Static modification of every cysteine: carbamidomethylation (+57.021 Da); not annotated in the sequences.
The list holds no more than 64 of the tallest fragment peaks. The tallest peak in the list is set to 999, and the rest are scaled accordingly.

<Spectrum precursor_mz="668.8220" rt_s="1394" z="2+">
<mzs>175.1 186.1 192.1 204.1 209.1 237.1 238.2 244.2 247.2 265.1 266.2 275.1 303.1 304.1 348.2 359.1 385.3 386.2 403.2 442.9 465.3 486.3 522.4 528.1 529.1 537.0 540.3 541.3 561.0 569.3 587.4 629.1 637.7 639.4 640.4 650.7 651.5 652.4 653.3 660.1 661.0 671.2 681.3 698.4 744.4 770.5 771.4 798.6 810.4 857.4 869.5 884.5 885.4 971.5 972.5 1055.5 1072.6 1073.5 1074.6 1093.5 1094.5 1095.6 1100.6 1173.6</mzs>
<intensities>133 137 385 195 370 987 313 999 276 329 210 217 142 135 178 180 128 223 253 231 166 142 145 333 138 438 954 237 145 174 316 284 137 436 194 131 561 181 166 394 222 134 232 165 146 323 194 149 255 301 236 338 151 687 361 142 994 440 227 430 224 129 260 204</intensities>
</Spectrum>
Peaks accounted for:
* 204.1 = y2
* 275.1 = y3
* 403.2 = y4
* 540.3 = y5
* 639.4 = y6
* 770.5 = y7
* 884.5 = y8
* 442.9 = y8++
* 971.5 = y9
* 486.3 = y9++
* 1072.6 = y10
* 537.0 = y10++
* 1173.6 = y11
* 587.4 = y11++
* 265.1 = b2
* 698.4 = b6
* 186.1 = y2-H2O
* 385.3 = y4-H2O
* 522.4 = y5-H2O
* 1055.5 = y10-NH3
* 247.2 = b2-H2O
* 348.2 = b3-H2O
* 681.3 = b6-NH3
* 237.1 = a2
* 386.2 = y4-NH3 or y7++
* 660.1 = precursor-H2O++
* 541.3 = y5 iso1
* 640.4 = y6 iso1
* 771.4 = y7 iso1
* 885.4 = y8 iso1
* 972.5 = y9 iso1
* 1073.5 = y10 iso1
Interpretation: YTTSNMVHQAGK (prob. 0.99)
Mods: none; Molecular formula: C56H89N17O19S; Error: +4.0 ppm; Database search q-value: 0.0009; Precursor neutral mass: 1335.629 Da; Residues whose order the peaks leave open: G11-K12

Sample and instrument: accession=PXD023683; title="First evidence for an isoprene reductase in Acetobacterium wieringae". The sample: organism: enrichment culture (Acetobacterium wieringae and Comamonas sp.); material: cells; medium: H2/bicarbonate minimal medium; treatment: isoprene; time: 10 days. Digestion: trypsin. The peptide ions were fragmented by HCD; the mass spectrometer was Orbitrap Fusion Lumos. MS2 resolution: low (0.5 m/z tolerance).